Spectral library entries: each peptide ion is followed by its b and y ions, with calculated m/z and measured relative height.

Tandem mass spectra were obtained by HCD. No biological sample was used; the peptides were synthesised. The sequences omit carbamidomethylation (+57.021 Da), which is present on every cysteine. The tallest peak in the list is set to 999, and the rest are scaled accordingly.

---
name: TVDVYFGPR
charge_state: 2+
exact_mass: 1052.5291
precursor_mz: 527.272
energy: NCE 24
mz: [175.119, 201.123, 272.172, 316.150, 320.166, 329.193, 369.700, 415.219, 427.214, 476.262, 476.748, 578.282, 639.325, 725.350, 738.393, 782.372, 853.420, 879.425, 952.489]
ab: [5, 389, 14, 196, 3, 78, 2, 58, 6, 120, 11, 11, 269, 5, 112, 2, 999, 1, 13]
ann: ["y1", "b2", "y2", "b3", "y5(2+)", "y3", "y6(2+)", "b4", "y7(2+)", "y4", "y8(2+)", "b5", "y5", "b6", "y6", "b7", "y7", "b8", "y8"]

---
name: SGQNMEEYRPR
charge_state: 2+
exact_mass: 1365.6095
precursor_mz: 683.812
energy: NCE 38
mz: [145.061, 175.119, 272.172, 273.119, 360.693, 387.162, 490.735, 547.756, 591.336, 640.296, 720.379, 849.421, 980.462, 1094.505]
ab: [418, 661, 999, 340, 125, 246, 101, 283, 329, 216, 230, 337, 219, 101]
ann: ["b2", "y1", "y2", "b3", "y5(2+)", "b4", "y7(2+)", "y8(2+)", "y4", "y10(2+)", "y5", "y6", "y7", "y8"]

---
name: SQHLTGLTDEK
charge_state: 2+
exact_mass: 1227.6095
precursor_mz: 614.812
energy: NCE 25
mz: [147.113, 216.098, 276.155, 353.157, 391.182, 466.241, 477.238, 492.230, 507.267, 541.759, 567.289, 571.296, 605.314, 624.310, 662.336, 737.394, 763.383, 838.442, 876.467, 953.469, 1013.526, 1082.511]
ab: [55, 152, 240, 273, 38, 196, 7, 59, 999, 10, 97, 24, 32, 17, 143, 54, 366, 23, 271, 175, 247, 48]
ann: ["y1", "b2", "y2", "b3", "y3", "b4", "b9(2+)", "y4", "y9(2+)", "b10(2+)", "b5", "y10(2+)", "y5", "b6", "y6", "b7", "y7", "b8", "y8", "b9", "y9", "b10"]

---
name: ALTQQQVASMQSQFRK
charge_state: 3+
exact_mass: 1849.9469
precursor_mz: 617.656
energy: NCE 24
mz: [147.113, 185.128, 286.176, 397.219, 462.740, 506.256, 541.774, 591.308, 655.338, 665.373, 670.352, 719.367, 783.396, 793.432, 833.920, 1011.504, 1082.541]
ab: [127, 280, 84, 21, 17, 41, 116, 103, 207, 50, 16, 551, 326, 23, 999, 33, 29]
ann: ["y1", "b2", "b3", "y6(2+)", "y7(2+)", "y8(2+)", "y9(2+)", "y10(2+)", "y11(2+)", "y5", "b6", "y12(2+)", "y13(2+)", "y6", "y14(2+)", "y8", "y9"]

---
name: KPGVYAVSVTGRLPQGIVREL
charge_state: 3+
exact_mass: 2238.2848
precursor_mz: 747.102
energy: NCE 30
mz: [132.102, 209.126, 226.155, 283.176, 382.245, 456.269, 545.308, 590.862, 608.346, 616.345, 619.372, 664.888, 669.896, 686.420, 715.414, 719.430, 762.946, 805.954, 812.481, 847.999, 862.496, 901.514, 911.531, 929.531, 979.065, 1007.576, 1024.615, 1056.102]
ab: [15, 50, 188, 27, 96, 25, 34, 13, 36, 32, 27, 19, 64, 26, 40, 74, 357, 21, 251, 369, 17, 15, 97, 575, 126, 560, 28, 999]
ann: ["y1", "y3(2+)", "b2", "b3", "b4", "y8(2+)", "b5", "y10(2+)", "b12(2+)", "b6", "y11(2+)", "b13(2+)", "y12(2+)", "y6", "b7", "y13(2+)", "y14(2+)", "b16(2+)", "y15(2+)", "y16(2+)", "b17(2+)", "b9", "y8", "y17(2+)", "y18(2+)", "y19(2+)", "y9", "y20(2+)"]

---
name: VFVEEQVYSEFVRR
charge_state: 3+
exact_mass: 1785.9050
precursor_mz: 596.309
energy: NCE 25
mz: [175.119, 247.144, 346.213, 397.219, 475.255, 478.751, 528.285, 592.315, 604.298, 656.836, 721.357, 770.891, 844.426]
ab: [6, 152, 17, 1, 5, 8, 15, 35, 2, 100, 337, 999, 252]
ann: ["y1", "b2", "b3", "y6(2+)", "b4", "y7(2+)", "y8(2+)", "y9(2+)", "b5", "y10(2+)", "y11(2+)", "y12(2+)", "y13(2+)"]

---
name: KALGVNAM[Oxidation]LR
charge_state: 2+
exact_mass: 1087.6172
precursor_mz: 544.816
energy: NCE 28
mz: [175.119, 200.139, 288.203, 313.223, 360.197, 370.245, 435.238, 445.250, 469.313, 480.768, 506.276, 583.356, 620.318, 654.393, 719.387, 776.408, 801.429, 889.492, 914.513, 960.530]
ab: [117, 325, 36, 345, 16, 73, 43, 146, 213, 49, 110, 33, 511, 24, 199, 932, 27, 999, 47, 770]
ann: ["y1", "b2", "y2", "b3", "y6(2+)", "b4", "y3", "y8(2+)", "b5", "y9(2+)", "y4", "b6", "y5", "b7", "y6", "y7", "b8", "y8", "b9", "y9"]

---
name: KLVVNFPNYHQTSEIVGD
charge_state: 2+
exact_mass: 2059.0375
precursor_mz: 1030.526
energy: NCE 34
mz: [134.045, 191.066, 242.186, 290.135, 341.255, 403.219, 440.323, 554.366, 606.830, 670.859, 701.434, 721.383, 764.899, 829.420, 912.530, 985.458]
ab: [77, 136, 501, 138, 999, 72, 541, 134, 176, 233, 336, 132, 45, 146, 113, 84]
ann: ["y1", "y2", "b2", "y3", "b3", "y4", "b4", "b5", "b10(2+)", "b11(2+)", "b6", "b12(2+)", "b13(2+)", "b14(2+)", "b8", "y9"]

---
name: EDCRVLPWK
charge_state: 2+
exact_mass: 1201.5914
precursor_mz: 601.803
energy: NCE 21
mz: [147.113, 333.192, 430.245, 435.711, 479.768, 528.750, 537.282, 543.329, 561.209, 660.277, 773.361, 870.414, 1056.493]
ab: [127, 29, 393, 65, 999, 31, 80, 23, 10, 26, 444, 15, 206]
ann: ["y1", "y2", "y3", "b7(2+)", "y7(2+)", "b8(2+)", "y8(2+)", "y4", "b4", "b5", "b6", "b7", "b8"]